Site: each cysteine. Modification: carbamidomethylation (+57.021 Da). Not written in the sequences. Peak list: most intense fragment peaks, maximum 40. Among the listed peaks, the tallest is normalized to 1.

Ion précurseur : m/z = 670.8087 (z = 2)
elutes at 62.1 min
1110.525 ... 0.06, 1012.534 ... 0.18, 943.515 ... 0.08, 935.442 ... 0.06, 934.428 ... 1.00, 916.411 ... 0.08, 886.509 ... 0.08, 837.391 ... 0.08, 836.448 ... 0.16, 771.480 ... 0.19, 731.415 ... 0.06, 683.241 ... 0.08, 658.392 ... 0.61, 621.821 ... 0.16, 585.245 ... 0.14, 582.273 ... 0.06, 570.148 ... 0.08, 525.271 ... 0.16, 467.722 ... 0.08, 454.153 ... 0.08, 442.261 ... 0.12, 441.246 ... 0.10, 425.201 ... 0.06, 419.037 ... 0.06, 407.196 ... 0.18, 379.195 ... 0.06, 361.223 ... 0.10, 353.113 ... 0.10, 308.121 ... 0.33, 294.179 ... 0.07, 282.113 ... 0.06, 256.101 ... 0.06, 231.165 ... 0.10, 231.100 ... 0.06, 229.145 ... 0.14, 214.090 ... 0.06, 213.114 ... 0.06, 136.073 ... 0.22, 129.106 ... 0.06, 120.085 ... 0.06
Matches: {"TES(ph)GDLPSLSVR": "99%"}
Mods: phosphorylation on S3
Share of listed intensity explained: 30%
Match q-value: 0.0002
Measured neutral mass: 1339.603 Da
Order not shown by the fragments: T1-E2, P7-L9, S10-R12
Fragment matches: y(3) (361.22), y(6) (658.39), y(7) (771.48), y(8) (886.51), y(9) (943.52), y(10) (1110.53), b(2) (231.10), b(5) (570.15), b(6) (683.24), y(10)-H3PO4 (1012.53), precursor-H3PO4++ (621.82)

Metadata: The origin of the sample is Arabidopsis thaliana. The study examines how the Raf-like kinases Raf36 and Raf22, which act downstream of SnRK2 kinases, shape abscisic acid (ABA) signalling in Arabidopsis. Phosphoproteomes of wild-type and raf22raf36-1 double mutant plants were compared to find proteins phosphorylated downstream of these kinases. Digestion of the proteins employed trypsin. Spectrometer: TripleTOF 5600.